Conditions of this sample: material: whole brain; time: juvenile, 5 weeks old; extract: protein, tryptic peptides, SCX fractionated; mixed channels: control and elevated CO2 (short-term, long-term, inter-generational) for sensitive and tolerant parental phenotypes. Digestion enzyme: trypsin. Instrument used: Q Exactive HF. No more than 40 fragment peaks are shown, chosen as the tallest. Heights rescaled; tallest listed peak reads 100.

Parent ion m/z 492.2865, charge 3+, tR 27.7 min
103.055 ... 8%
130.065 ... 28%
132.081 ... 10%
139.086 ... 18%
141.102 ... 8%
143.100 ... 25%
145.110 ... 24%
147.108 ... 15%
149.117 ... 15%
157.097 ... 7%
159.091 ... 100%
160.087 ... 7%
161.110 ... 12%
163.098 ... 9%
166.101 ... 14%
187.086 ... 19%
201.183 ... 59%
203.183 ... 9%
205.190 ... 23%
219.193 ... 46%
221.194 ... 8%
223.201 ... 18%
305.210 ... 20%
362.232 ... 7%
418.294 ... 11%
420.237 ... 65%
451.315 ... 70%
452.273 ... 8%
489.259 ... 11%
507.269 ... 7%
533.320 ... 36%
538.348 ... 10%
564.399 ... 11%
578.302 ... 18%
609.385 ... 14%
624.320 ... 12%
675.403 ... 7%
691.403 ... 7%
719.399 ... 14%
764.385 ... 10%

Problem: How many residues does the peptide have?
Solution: Length: 7 residues.

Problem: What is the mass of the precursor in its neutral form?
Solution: 1473.838 Da, where the mass equals 3 times (m/z − 1.00728).

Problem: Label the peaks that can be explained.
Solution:
y1	451.315
y3	609.385
b1	420.237
b2	533.320
b3	719.399
a3	691.403
imm W	159.091
tag ion	305.210

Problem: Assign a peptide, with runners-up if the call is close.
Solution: [+304.2054]-DIWFGTK[+304.2054]
How sure: secure, 98%
Not ruled out: none close

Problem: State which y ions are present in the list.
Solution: y1 and y3.

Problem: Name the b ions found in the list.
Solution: b1, b2 and b3.

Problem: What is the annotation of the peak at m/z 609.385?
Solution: The peak at m/z 609.385 comes from y3, that is, the last 3 residues (GTK), charge 1+.

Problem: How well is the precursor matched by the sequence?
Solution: Theoretical m/z = 492.2887, thus error = -4.4 ppm.